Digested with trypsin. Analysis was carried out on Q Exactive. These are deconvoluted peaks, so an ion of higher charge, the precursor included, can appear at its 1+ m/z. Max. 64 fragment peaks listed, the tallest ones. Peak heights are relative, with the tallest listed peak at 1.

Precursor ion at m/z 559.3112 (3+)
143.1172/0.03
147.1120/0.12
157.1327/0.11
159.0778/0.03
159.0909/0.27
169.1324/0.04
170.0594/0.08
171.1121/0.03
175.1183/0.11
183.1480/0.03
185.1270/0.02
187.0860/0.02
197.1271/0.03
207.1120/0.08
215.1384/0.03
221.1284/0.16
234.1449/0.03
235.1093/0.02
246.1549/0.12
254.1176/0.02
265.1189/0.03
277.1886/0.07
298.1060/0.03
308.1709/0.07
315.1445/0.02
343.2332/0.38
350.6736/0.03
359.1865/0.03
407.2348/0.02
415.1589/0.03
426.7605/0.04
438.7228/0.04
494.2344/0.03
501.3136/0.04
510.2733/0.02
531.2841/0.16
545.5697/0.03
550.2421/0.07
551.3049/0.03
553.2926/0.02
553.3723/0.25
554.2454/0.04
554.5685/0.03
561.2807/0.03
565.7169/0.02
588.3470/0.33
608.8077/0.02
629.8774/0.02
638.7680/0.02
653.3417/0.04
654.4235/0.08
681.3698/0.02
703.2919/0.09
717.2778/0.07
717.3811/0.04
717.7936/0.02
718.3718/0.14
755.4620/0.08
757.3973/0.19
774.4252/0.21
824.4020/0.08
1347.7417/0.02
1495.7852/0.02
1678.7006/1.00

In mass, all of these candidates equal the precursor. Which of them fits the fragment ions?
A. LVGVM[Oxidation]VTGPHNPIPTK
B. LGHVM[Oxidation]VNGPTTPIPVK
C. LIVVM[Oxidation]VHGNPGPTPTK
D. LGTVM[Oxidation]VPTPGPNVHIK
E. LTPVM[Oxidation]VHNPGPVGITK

Choice B (LGHVM[Oxidation]VNGPTTPIPVK). Compare the matched b and y ions: 2 for A, 12 for B, 1 for C, 3 for D and 2 for E.

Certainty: 99%
Interpreted peaks:
y1 +K: 147.1120
y3 +PV: 343.2332
y5 +PI: 553.3723
y5++: 277.1886
y6 +T: 654.4235
y7 +T: 755.4620
y8++ +P: 426.7605
b2 +LG: 171.1121
b3 +H: 308.1709
b4 +V: 407.2348
b6 +M[Oxidation]V: 653.3417
b8 +NG: 824.4020
a2: 143.1172